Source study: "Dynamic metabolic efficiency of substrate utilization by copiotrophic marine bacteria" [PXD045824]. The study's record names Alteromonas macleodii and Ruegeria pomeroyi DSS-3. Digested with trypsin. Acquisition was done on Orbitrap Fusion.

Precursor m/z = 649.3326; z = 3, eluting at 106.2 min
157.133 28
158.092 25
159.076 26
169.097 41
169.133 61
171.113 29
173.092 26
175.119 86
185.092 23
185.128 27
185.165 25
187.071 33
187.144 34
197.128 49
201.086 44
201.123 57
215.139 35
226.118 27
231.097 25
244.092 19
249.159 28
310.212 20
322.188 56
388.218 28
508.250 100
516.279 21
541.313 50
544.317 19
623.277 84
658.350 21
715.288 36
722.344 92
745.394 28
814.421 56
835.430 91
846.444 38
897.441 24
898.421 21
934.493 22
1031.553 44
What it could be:
* TTVNELGEAPVLVDGEFR: 0.99
Molecular formula: C85H136N22O30 | Calculated mass: 1944.9793 Da | Precursor mass error: -1.7 ppm | Intensity explained: 69% | Bonds covered: 9 of 17 | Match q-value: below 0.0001
Peak annotations: {"y(1)-17": 158.09, "int. GE-28": 159.08, "int. AP": 169.10, "int. PV-28": 169.13, "int. LG": 171.11, "int. EA-28": 173.09, "y(1)": 175.12, "b(2)-18": 185.09, "int. GE": 187.07, "int. PV": 197.13, "int. EA": 201.09, "int. TV": 201.12, "y(3)^2": 226.12, "int. NE": 244.09, "int. PVL": 310.21, "y(2)": 322.19, "y(4)": 508.25, "y(9)^2": 516.28, "y(5)": 623.28, "y(6)": 722.34, "y(7)": 835.43, "b(9)-17": 898.42, "y(8)": 934.49, "y(9)": 1031.55}